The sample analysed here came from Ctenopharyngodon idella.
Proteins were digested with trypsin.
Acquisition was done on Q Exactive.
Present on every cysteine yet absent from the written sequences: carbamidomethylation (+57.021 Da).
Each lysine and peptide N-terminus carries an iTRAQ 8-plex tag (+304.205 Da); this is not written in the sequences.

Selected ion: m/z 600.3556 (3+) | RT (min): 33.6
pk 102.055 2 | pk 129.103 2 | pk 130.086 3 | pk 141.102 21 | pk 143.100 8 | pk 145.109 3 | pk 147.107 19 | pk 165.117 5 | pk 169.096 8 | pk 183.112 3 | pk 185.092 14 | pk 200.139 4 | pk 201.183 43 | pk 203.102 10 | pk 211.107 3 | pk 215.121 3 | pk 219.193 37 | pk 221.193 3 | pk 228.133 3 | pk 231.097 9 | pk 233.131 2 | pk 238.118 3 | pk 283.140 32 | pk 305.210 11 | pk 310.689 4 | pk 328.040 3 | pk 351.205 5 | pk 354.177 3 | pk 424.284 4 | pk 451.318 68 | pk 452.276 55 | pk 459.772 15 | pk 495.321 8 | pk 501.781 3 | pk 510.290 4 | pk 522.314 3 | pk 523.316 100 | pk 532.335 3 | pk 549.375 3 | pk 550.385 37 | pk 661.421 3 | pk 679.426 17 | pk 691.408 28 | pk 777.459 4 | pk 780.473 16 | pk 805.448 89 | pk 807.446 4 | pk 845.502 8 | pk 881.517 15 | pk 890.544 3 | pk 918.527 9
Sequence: FAPANITTEVK
Confidence: confident, 99%
Modifications: only the fixed ones | Theoretical neutral mass: 1798.0450 Da | Precursor error: -0.0 ppm | Measured neutral mass: 1798.045 Da | Peptide ends: one end was not made by the enzyme
Ions assigned: 523.316 is b2, 805.448 is b5, 451.318 is y1, 452.276 is b1, 550.385 is y2, 283.140 is internal PAN, 691.408 is b4, 141.102 is internal AP-CO, 679.426 is y3, 780.473 is y4, 881.517 is y5, 185.092 is internal TT-H2O, 305.210 is whole tag, 203.102 is internal TT, 231.097 is internal TE, 918.527 is b6, 495.321 is a2, 169.096 is internal AP, 424.284 is a1, 200.139 is internal NI-CO, 354.177 is internal APAN, 661.421 is y3-H2O, 228.133 is internal NI, 102.055 is imm(E)